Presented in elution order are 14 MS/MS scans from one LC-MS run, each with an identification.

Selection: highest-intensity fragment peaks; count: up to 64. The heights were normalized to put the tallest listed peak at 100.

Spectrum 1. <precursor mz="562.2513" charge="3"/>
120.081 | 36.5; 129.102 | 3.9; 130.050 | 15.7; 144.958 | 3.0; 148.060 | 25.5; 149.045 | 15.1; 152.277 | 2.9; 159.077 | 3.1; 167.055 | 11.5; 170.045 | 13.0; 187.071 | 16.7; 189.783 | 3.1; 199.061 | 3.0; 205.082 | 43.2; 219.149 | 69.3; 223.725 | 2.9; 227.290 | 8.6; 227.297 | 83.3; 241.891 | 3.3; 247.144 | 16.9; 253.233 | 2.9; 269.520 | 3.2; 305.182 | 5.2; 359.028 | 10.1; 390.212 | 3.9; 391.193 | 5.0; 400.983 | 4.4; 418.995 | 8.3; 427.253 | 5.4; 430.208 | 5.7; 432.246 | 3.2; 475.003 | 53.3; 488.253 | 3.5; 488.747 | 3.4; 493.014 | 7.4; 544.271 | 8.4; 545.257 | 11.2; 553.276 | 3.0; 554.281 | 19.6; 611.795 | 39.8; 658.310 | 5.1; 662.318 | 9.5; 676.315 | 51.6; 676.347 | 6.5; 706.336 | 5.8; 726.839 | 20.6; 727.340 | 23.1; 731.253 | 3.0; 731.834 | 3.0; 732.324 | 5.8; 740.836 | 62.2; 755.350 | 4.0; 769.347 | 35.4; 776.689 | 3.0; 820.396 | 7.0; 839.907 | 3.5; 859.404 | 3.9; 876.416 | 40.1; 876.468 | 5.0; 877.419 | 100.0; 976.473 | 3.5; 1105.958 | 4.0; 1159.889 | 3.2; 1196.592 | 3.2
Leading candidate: RNRPPLEEDDEEGE (confidence 0.99)
Neutral mass: 1683.732 Da
Fragment ions: 148.060 is y1, 205.082 is y2, 427.253 is b3, 432.246 is b7(2+), 554.281 is b9(2+), 611.795 is b10(2+), 676.315 is b11(2+), 740.836 is b12(2+), 769.347 is b13(2+), 130.050 is y1-H2O, 187.071 is y2-H2O, 488.253 is b8-NH3(2+), 731.834 is b12-H2O(2+), 732.324 is b12-NH3(2+)

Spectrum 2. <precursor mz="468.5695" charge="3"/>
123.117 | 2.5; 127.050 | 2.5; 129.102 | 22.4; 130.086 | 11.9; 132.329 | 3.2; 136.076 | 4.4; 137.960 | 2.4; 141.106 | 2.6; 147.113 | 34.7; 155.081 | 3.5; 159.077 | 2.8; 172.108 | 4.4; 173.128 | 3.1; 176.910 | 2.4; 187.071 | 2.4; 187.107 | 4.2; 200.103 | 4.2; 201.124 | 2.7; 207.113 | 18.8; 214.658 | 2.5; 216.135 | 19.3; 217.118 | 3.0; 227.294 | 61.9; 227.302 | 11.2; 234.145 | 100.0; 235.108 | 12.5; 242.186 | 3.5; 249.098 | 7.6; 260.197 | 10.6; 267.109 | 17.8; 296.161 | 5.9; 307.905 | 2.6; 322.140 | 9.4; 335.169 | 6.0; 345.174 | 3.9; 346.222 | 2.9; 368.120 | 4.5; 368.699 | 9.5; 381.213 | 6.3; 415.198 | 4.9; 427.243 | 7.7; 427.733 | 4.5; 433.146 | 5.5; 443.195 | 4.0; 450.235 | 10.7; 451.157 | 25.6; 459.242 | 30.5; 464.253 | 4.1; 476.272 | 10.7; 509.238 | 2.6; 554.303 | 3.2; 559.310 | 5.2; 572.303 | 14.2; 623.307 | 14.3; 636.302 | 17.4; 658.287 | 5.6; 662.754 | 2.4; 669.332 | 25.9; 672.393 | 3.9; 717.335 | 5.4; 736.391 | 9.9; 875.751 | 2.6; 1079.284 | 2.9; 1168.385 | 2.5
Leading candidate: SARPAADVGDIGM[Oxidation]K (confidence 0.90)
Neutral mass: 1402.687 Da
Fragment ions: 147.113 is y1, 464.253 is y4, 636.302 is y6, 159.077 is b2, 554.303 is b6, 669.332 is b7, 335.169 is b7(2+), 129.102 is y1-H2O, 130.086 is y1-NH3, 572.303 is y6-CH4SO

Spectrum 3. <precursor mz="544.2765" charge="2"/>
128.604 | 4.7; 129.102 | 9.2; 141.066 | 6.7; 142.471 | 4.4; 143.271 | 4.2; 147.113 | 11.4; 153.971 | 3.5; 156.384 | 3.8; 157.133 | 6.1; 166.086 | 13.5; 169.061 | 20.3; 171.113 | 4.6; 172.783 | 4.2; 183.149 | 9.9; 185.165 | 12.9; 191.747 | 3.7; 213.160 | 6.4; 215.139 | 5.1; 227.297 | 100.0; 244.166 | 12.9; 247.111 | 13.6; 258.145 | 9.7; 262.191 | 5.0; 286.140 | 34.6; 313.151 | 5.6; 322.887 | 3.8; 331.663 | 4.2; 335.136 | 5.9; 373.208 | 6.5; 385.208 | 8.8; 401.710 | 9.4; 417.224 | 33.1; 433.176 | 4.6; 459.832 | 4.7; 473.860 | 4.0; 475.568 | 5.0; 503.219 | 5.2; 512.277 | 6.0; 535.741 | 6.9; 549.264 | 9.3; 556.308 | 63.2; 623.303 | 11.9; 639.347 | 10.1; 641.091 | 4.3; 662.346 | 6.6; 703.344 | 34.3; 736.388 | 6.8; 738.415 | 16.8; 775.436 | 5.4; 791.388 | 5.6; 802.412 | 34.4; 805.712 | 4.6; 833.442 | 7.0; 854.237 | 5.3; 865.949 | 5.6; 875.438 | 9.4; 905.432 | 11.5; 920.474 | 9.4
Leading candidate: DGIVM[Oxidation]PTNPK (confidence 0.99)
Neutral mass: 1086.538 Da
Fragment ions: 147.113 is y1, 244.166 is y2, 556.308 is y5, 703.344 is y6, 802.412 is y7, 401.710 is y7(2+), 286.140 is b3, 385.208 is b4, 129.102 is y1-H2O, 639.347 is y6-CH4SO, 738.415 is y7-CH4SO, 258.145 is a3, 512.277 is p-CH4SO(2+), 313.151 is int(PTN)

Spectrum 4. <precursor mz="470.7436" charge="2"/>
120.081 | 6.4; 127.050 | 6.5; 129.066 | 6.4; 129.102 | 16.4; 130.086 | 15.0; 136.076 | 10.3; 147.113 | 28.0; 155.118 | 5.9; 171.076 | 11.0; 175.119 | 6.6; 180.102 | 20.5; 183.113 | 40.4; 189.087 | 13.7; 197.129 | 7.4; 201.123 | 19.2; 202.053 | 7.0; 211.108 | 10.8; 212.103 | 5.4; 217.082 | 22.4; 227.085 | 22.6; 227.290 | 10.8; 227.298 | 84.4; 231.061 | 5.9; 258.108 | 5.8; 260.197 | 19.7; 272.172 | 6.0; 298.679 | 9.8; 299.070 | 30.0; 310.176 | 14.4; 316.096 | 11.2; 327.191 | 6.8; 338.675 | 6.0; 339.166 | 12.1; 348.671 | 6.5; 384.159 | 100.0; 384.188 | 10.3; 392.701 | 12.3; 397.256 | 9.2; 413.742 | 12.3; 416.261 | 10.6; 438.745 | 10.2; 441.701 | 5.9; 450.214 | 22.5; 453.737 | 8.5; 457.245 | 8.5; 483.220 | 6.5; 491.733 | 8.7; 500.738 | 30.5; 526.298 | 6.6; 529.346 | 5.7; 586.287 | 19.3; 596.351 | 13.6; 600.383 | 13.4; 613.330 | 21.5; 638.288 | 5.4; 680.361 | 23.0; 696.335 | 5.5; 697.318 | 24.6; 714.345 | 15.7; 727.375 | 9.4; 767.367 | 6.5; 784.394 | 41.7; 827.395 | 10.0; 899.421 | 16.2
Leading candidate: LM[Oxidation]YQELK (confidence 0.90)
Neutral mass: 939.473 Da
Fragment ions: 147.113 is y1, 260.197 is y2, 680.361 is y5, 827.395 is y6, 129.102 is y1-H2O, 130.086 is y1-NH3, 197.129 is b2-CH4SO, 438.745 is p-CH4SO(2+), 136.076 is immonium Y

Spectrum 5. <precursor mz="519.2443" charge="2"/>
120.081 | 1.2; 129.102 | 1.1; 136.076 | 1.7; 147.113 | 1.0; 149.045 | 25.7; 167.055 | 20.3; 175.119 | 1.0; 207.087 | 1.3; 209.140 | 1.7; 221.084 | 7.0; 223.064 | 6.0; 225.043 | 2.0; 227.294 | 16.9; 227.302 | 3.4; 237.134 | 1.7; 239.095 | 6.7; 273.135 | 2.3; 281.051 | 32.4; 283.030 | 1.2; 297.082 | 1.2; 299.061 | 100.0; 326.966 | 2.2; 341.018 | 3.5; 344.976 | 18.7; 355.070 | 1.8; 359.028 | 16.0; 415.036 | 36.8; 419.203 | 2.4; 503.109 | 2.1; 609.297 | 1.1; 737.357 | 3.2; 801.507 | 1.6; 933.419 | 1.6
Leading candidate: NWQDYGVR (confidence 0.90)
Neutral mass: 1036.474 Da
Fragment ions: 175.119 is y1, 609.297 is y5, 737.357 is y6, 273.135 is a2, 136.076 is immonium Y

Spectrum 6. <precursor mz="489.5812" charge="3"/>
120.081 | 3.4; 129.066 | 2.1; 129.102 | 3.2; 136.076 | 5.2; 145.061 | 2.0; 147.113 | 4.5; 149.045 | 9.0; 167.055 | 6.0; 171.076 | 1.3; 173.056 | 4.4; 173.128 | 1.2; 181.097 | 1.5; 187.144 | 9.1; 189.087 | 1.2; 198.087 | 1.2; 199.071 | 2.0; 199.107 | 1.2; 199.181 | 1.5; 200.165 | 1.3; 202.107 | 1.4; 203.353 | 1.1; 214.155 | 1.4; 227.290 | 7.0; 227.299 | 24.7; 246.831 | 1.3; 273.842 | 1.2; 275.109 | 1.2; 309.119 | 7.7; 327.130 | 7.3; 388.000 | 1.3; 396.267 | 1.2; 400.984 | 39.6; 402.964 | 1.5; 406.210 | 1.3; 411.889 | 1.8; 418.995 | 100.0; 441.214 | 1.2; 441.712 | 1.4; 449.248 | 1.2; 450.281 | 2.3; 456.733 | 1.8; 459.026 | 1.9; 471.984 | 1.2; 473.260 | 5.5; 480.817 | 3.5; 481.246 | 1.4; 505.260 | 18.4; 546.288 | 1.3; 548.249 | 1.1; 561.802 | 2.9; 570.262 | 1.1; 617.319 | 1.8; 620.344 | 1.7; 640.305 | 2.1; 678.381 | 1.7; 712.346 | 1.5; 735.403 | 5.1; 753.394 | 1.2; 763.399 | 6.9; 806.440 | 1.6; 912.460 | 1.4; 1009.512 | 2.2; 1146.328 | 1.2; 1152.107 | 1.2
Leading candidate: ESQLPTVM[Oxidation]DFRK (confidence 0.99)
Neutral mass: 1465.722 Da
Fragment ions: 147.113 is y1, 450.281 is y3, 712.346 is y5, 406.210 is y6(2+), 912.460 is y7, 456.733 is y7(2+), 1009.512 is y8, 505.260 is y8(2+), 561.802 is y9(2+), 129.102 is y1-H2O, 473.260 is y8-CH4SO(2+), 617.319 is y10-NH3(2+), 199.071 is b2-H2O, 327.130 is b3-H2O, 189.087 is a2, 120.081 is immonium F

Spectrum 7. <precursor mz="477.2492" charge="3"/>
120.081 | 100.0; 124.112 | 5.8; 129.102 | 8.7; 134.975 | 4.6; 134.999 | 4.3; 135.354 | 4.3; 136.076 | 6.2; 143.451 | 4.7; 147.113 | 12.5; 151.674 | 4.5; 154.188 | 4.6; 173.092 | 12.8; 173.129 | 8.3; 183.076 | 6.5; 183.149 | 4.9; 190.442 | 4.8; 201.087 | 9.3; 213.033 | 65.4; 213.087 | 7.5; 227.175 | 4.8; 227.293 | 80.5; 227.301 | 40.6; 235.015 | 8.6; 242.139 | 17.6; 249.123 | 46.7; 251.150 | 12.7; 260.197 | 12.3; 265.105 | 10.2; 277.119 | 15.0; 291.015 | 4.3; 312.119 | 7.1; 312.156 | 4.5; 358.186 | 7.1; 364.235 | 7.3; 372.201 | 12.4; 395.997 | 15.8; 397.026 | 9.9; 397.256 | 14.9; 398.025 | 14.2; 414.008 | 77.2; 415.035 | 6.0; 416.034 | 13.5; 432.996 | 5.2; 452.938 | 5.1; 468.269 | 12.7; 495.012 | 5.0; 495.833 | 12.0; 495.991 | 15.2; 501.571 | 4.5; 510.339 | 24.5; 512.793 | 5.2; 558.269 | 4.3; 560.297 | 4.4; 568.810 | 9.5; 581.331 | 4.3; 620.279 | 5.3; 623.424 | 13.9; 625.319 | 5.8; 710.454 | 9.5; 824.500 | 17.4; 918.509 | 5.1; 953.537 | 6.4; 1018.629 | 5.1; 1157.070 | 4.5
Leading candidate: FEEAENSLLHLK (confidence 0.99)
Neutral mass: 1428.726 Da
Fragment ions: 147.113 is y1, 260.197 is y2, 397.256 is y3, 510.339 is y4, 623.424 is y5, 710.454 is y6, 824.500 is y7, 953.537 is y8, 512.793 is y9(2+), 277.119 is b2, 129.102 is y1-H2O, 468.269 is y8-H2O(2+), 249.123 is a2, 364.235 is int(LLH), 120.081 is immonium F

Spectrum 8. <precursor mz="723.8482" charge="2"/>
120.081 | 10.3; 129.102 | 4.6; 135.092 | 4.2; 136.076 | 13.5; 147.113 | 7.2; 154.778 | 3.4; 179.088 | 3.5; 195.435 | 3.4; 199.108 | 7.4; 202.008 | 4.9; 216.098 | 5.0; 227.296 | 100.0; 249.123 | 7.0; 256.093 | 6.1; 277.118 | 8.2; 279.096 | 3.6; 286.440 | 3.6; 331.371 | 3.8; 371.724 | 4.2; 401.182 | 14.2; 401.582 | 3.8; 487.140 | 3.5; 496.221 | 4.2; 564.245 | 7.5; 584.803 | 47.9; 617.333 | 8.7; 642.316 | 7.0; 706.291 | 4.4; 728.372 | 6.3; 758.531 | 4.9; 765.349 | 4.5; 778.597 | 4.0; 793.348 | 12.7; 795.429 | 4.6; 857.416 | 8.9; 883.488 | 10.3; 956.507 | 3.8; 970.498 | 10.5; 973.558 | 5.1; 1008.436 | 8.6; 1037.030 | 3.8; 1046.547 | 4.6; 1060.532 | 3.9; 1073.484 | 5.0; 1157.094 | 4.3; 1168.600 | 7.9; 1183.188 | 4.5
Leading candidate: YDPTIEDFYRK (confidence 0.99)
Neutral mass: 1445.682 Da
Fragment ions: 147.113 is y1, 728.372 is y5, 857.416 is y6, 970.498 is y7, 1168.600 is y9, 584.803 is y9(2+), 642.316 is y10(2+), 279.096 is b2, 129.102 is y1-H2O, 120.081 is immonium F, 136.076 is immonium Y

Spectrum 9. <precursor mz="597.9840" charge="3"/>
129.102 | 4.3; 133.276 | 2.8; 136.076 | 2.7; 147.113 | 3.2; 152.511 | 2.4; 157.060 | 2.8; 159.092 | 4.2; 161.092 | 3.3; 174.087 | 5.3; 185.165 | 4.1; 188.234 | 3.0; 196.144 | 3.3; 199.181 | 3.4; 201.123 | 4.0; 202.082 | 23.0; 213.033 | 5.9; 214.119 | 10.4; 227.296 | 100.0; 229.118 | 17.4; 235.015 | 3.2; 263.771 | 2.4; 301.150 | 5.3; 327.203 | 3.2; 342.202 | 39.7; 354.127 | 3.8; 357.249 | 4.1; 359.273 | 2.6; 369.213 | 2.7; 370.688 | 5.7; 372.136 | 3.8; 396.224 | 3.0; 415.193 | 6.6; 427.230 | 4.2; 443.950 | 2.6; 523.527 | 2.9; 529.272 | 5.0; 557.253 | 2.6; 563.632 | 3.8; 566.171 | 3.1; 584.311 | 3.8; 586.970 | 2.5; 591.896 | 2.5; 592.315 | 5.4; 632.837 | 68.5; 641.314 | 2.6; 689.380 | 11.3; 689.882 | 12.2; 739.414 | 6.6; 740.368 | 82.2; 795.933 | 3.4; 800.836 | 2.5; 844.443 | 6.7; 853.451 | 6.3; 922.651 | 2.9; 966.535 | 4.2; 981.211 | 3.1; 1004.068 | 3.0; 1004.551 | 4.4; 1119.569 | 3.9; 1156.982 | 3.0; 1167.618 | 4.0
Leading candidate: NSNVIPYDYNRVPLK (confidence 0.99)
Neutral mass: 1790.930 Da
Fragment ions: 147.113 is y1, 357.249 is y3, 1004.551 is y8, 1167.618 is y9, 584.311 is y9(2+), 632.837 is y10(2+), 689.380 is y11(2+), 795.933 is y13(2+), 202.082 is b2, 415.193 is b4, 129.102 is y1-H2O, 174.087 is a2, 301.150 is int(SNV), 327.203 is int(NVI), 136.076 is immonium Y, 689.882 is y11(2+) isotope
Probable second peptide in the scan: IDIIPNPQER (2+), giving 229.118 is b2, 342.202 is b3, 529.272 is y4, 740.368 is y6, 853.451 is y7, 966.535 is y8

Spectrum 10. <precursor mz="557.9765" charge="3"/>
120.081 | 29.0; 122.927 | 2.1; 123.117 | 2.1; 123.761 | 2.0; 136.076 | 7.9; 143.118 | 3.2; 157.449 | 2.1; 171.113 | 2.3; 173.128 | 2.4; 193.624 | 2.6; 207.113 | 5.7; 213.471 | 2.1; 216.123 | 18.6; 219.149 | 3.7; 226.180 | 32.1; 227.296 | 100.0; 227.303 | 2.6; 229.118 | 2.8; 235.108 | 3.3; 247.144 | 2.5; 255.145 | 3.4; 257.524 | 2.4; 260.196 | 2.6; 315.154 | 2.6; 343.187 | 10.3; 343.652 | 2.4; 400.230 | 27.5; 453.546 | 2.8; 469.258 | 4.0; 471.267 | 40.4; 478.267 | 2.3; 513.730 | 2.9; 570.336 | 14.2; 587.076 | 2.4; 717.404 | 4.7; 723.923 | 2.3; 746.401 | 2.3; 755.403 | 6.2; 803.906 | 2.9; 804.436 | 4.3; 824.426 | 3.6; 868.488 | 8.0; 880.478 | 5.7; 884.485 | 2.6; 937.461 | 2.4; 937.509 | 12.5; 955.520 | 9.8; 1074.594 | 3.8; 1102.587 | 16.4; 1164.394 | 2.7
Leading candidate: GLVRAEELSFVAGAPR (confidence 0.90)
Neutral mass: 1670.908 Da
Fragment ions: 400.230 is y4, 471.267 is y5, 570.336 is y6, 717.404 is y7, 804.436 is y8, 171.113 is b2, 755.403 is b7, 868.488 is b8, 955.520 is b9, 478.267 is b9(2+), 1102.587 is b10, 255.145 is y2-NH3, 937.509 is b9-H2O, 469.258 is b9-H2O(2+), 143.118 is a2, 1074.594 is a10, 207.113 is int(SF-CO), 219.149 is int(FV-CO), 235.108 is int(SF), 247.144 is int(FV), 120.081 is immonium F

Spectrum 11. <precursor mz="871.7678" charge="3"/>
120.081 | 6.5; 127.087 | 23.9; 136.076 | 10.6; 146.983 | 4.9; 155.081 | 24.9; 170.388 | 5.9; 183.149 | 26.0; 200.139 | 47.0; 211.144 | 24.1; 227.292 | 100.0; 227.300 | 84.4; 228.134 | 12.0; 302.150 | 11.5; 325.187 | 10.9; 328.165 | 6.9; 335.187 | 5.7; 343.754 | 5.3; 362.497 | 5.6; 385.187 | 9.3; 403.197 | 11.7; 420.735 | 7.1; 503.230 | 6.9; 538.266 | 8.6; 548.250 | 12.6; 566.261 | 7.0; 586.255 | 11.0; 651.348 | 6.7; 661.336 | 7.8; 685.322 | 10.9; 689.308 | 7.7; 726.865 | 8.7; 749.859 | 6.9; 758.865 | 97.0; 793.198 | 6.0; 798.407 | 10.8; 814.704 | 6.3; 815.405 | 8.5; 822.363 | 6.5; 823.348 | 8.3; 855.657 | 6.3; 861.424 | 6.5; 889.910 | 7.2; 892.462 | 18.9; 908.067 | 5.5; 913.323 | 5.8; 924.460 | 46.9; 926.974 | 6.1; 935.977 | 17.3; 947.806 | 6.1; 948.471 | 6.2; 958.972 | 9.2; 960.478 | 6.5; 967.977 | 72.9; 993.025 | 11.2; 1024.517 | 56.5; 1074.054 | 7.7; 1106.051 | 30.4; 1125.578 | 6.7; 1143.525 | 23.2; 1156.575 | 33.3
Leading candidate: GPFTYISPSNTELTLM[Oxidation]IQERGDK (confidence 0.90)
Neutral mass: 2612.282 Da
Fragment ions: 924.460 is y16(2+), 967.977 is y17(2+), 1024.517 is y18(2+), 1106.051 is y19(2+), 1156.575 is y20(2+), 155.081 is b2, 302.150 is b3, 403.197 is b4, 566.261 is b5, 651.348 is y11-H2O(2+), 892.462 is y16-CH4SO(2+), 935.977 is y17-CH4SO(2+), 958.972 is y17-H2O(2+), 1074.054 is y19-CH4SO(2+), 385.187 is b4-H2O, 548.250 is b5-H2O, 661.336 is b6-H2O, 127.087 is a2, 538.266 is a5, 120.081 is immonium F, 136.076 is immonium Y

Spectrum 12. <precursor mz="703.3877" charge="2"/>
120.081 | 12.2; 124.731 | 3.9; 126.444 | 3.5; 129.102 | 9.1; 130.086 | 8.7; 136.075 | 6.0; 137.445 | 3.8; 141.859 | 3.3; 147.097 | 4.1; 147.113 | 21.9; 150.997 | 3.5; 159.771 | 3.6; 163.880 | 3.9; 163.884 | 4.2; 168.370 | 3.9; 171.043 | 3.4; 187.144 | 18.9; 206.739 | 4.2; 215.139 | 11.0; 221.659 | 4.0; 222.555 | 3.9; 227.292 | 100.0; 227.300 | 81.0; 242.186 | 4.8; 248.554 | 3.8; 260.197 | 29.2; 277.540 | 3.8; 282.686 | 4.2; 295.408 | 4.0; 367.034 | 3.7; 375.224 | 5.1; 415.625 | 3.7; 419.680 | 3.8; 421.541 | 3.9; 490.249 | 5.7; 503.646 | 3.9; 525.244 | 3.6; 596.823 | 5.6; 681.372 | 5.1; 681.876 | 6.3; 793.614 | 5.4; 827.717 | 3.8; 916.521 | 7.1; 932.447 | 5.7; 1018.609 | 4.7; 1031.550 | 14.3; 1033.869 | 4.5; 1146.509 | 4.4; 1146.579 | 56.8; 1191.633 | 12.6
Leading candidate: TLFGRDLLDDLK (confidence 0.90)
Neutral mass: 1404.761 Da
Fragment ions: 147.113 is y1, 260.197 is y2, 375.224 is y3, 490.249 is y4, 1191.633 is y10, 215.139 is b2, 916.521 is b8, 1031.550 is b9, 1146.579 is b10, 129.102 is y1-H2O, 130.086 is y1-NH3, 242.186 is y2-H2O, 187.144 is a2, 120.081 is immonium F

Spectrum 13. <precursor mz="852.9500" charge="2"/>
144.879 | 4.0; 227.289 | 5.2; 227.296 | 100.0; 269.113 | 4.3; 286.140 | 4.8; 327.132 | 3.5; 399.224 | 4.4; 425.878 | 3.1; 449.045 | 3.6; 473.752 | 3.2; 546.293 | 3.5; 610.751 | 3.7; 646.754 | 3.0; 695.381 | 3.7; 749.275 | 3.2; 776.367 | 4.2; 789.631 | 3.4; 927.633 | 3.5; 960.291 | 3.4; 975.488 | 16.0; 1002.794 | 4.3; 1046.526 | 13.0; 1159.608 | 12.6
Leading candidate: ADVLFIAPREPGAVSY (confidence 0.90)
Neutral mass: 1703.885 Da
Fragment ions: 269.113 is y2, 975.488 is y9, 1046.526 is y10, 1159.608 is y11, 286.140 is b3, 399.224 is b4, 546.293 is b5

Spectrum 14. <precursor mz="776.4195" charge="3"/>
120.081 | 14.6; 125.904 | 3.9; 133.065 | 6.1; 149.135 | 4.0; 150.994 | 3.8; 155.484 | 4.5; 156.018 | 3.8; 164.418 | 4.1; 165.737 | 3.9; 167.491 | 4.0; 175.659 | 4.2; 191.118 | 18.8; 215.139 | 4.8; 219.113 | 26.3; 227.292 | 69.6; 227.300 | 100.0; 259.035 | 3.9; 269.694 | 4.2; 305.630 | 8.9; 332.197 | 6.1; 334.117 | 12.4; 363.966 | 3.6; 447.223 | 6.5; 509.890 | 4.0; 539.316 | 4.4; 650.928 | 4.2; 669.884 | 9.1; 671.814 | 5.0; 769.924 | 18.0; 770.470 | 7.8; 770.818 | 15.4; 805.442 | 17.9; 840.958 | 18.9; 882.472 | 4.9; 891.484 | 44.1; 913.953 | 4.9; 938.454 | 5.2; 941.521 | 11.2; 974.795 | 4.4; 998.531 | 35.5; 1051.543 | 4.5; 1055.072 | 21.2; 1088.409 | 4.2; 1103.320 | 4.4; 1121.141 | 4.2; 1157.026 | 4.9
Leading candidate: AFIDVTAAAENIRLPNAGTQVR (confidence 0.90)
Neutral mass: 2326.237 Da
Fragment ions: 669.884 is y12(2+), 769.924 is y14(2+), 805.442 is y15(2+), 840.958 is y16(2+), 891.484 is y17(2+), 998.531 is y19(2+), 1055.072 is y20(2+), 219.113 is b2, 332.197 is b3, 447.223 is b4, 882.472 is y17-H2O(2+), 191.118 is a2, 120.081 is immonium F

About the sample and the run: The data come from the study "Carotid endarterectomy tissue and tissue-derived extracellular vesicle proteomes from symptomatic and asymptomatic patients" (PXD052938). Source organism: Homo sapiens. The digest was prepared with trypsin. Spectra were acquired by HCD fragmentation; the instrument was Orbitrap Exploris 480.